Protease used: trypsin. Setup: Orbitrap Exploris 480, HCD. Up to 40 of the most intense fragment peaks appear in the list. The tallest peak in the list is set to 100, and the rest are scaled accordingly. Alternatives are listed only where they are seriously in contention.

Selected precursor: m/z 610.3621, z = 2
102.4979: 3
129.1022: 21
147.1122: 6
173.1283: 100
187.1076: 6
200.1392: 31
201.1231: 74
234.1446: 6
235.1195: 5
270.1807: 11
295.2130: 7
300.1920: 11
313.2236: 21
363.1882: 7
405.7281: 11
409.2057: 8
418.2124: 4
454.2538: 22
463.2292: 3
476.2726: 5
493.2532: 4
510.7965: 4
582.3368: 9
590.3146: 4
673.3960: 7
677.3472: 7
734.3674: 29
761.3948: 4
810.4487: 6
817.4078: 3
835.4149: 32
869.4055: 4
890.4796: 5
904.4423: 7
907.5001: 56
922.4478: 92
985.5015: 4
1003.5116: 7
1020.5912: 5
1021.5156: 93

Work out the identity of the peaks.
m/z 147.1122: y1
m/z 810.4487: y7
m/z 405.7281: y7²⁺
m/z 907.5001: y8
m/z 454.2538: y8²⁺
m/z 1020.5912: y9
m/z 510.7965: y9²⁺
m/z 200.1392: b2
m/z 313.2236: b3
m/z 129.1022: y1-H2O
m/z 201.1231: y2-NH3
m/z 890.4796: y8-NH3
m/z 295.2130: b3-H2O
m/z 463.2292: internal PHEV

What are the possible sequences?
AKIPHEVLNAK, high, 99%
Probable co-eluting peptide: TVVSTGSNIESK [z=2] - y2 234.1446, b3 300.1920, y3 363.1882, y4 476.2726, y5 590.3146, y6 677.3472, y7 734.3674, y8 835.4149, y9 922.4478, y10 1021.5156